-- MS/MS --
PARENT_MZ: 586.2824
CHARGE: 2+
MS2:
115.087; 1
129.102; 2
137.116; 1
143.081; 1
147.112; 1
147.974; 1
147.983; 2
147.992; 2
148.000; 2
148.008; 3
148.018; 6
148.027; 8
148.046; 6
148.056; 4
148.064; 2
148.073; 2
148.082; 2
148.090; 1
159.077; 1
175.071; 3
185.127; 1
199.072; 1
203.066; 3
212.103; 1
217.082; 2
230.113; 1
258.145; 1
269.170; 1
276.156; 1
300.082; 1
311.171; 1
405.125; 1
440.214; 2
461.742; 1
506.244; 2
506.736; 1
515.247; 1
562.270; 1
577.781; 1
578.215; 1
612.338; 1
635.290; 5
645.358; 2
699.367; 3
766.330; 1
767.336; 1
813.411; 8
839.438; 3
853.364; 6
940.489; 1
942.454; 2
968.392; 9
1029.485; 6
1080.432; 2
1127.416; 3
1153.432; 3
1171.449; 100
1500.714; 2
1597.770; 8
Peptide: AASENSQDALR[Label:13C(6)15N(4)], probability 90%
Modified residues: a heavy SILAC label on R11
Formula: C39[13C]6H76N12[15N]4O20
Monoisotopic mass: 1170.5504 Da
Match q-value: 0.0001
Source protein: DNA-binding protein Ikaros (IKZF1, Q13422)
Protein positions: 440-450
Organism: Homo sapiens
Observed mass: 1170.550 Da
Order not fixed by the main ion series: Q7-L10
Ion assignments: 115.087 -> a2; 143.081 -> b2; 185.127 -> y1; 212.103 -> b3-H2O; 230.113 -> b3; 506.244 -> y9-H2O^2; 506.736 -> y9-NH3^2; 515.247 -> y9^2; 612.338 -> y5; 699.367 -> y6; 813.411 -> y7; 942.454 -> y8; 1029.485 -> y9

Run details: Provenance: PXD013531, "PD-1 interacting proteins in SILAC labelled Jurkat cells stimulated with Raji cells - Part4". The sample originates from Homo sapiens. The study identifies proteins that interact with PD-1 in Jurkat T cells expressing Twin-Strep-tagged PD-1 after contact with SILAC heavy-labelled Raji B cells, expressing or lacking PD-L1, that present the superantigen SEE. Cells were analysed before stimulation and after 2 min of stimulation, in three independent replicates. Sample details: strain: Jurkat T cells with heavy-labelled Raji B cells; material: PD-1-OST affinity-purified complexes from cell lysate; extract: Strep-Tactin affinity purification. Protease used: trypsin. What were the spectra measured on? Orbitrap Fusion Lumos. Charge deconvolution was applied to those fragments whose charge was readable.